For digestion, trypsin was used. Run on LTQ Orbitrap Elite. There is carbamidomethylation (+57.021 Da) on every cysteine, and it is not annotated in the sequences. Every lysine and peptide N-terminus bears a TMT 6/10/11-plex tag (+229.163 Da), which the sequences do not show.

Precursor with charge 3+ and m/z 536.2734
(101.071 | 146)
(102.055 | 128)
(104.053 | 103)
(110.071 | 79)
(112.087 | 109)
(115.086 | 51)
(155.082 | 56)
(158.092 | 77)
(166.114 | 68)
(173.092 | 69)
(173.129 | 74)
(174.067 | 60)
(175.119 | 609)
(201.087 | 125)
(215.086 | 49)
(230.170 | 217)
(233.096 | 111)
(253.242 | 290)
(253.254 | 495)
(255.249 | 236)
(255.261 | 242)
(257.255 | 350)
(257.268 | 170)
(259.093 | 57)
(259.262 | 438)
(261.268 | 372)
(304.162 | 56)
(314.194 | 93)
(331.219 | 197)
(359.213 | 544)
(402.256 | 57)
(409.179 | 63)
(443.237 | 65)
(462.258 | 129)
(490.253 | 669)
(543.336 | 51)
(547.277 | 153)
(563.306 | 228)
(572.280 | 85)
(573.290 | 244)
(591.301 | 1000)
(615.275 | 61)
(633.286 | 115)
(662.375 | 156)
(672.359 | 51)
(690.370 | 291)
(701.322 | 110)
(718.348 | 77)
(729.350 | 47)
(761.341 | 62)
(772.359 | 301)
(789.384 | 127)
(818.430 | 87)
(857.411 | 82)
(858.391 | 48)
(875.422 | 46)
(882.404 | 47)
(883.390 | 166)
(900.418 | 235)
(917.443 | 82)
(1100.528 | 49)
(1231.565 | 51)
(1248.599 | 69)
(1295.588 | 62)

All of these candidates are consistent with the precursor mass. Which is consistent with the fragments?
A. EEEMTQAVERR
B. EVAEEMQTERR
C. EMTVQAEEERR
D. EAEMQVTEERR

Answer: C

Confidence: confident, 99%
Ions assigned:
mz,ion
101.071,immonium Q
102.055,immonium E
104.053,immonium M
112.087,immonium R-NH3
158.092,y1-NH3
166.114,y2 2+
173.092,int AE-CO
175.119,y1
201.087,int AE
215.086,int MT-H2O
230.170,whole tag
233.096,int MT
259.093,int EE
314.194,y2-NH3
331.219,y2
359.213,b1
443.237,y3-NH3
462.258,a2
490.253,b2
563.306,a3
572.280,y4-NH3
573.290,b3-H2O
591.301,b3
662.375,a4
672.359,b4-H2O
690.370,b4
701.322,y5-NH3
718.348,y5
772.359,y6-NH3
789.384,y6
818.430,b5
900.418,y7-NH3
917.443,y7
1100.528,y9-NH3
1231.565,y10-NH3
1248.599,y10